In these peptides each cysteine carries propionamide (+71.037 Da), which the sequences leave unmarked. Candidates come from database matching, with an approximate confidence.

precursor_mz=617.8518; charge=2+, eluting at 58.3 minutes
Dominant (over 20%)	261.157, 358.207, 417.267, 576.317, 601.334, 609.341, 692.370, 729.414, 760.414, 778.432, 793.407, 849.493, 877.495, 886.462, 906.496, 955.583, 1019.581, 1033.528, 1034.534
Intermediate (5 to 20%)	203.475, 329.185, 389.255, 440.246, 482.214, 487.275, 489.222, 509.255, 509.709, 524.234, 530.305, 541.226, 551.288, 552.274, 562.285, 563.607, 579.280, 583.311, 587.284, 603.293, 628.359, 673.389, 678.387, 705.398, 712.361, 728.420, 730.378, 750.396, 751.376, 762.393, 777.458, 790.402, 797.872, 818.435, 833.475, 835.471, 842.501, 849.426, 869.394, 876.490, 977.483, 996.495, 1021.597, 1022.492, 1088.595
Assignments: y3+ +PNK = 358.21 | y7+ = 818.44 | b2+ +FL = 261.16 | b3+ +R = 417.27 | b6+ +PYT = 778.43 | b7+ +V = 877.50 | b9+ +PN = 1088.60 | y4-NH3+ = 440.25 | b6-H2O+ = 760.41 | precursor-NH3++ = 609.34
Call: FLRPYTVPNK
Estimated confidence: confident, 98%
Modifications: none; Theoretical neutral mass: 1233.6870 Da; Mass error: +1.7 ppm; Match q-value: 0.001; Protein's organism: Homo sapiens; Neutral mass: 1233.689 Da; Termini: one end was not made by the enzyme; Stretches of unproven order: F1-L2, P4-T6, P8-N9

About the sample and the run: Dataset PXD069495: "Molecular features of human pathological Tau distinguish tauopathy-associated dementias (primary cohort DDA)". This sample is of Homo sapiens origin. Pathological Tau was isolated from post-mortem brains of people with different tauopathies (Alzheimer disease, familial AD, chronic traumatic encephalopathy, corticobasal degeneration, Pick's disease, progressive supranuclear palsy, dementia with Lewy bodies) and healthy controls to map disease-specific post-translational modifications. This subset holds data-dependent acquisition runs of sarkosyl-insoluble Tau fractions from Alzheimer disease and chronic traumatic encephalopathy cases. Conditions of this sample: material: cerebral cortex; clinical group: chronic traumatic encephalopathy; extract: sarkosyl-insoluble fraction. Protein digestion was performed with trypsin. Recorded on timsTOF Pro.